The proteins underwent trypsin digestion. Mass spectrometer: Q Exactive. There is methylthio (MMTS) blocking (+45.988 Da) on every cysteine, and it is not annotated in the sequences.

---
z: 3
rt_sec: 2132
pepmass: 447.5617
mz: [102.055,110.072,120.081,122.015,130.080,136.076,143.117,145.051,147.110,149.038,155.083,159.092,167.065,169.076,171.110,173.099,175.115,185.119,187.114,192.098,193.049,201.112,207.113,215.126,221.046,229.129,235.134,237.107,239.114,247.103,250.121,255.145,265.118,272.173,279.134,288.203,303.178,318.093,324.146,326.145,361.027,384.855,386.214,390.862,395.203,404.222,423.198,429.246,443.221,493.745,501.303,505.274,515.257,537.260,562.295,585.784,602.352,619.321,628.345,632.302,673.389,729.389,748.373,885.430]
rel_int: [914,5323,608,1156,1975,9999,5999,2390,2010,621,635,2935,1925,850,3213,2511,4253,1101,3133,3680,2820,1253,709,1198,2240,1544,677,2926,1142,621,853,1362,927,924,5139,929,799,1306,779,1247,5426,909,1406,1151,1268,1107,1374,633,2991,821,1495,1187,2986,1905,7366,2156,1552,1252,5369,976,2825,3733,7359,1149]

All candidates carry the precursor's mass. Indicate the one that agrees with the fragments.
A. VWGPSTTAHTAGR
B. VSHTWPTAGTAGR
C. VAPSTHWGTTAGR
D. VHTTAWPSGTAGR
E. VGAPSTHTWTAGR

C fits best. Matched fragment ions of the b and y series: 2 for A, 2 for B, 10 for C, 2 for D and 2 for E.

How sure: near certain, 99%
Annotation: 110.072: immonium H, 143.117: a2, 159.092: immonium W, 303.178: y3, 326.145: internal-STH, 386.214: y4-H2O, 390.862: y11+++, 404.222: y4, 423.198: internal-PSTH, 443.221: y8++, 493.745: y9++, 505.274: y5, 537.260: y10++, 562.295: y6, 585.784: y11++, 748.373: y7, 885.430: y8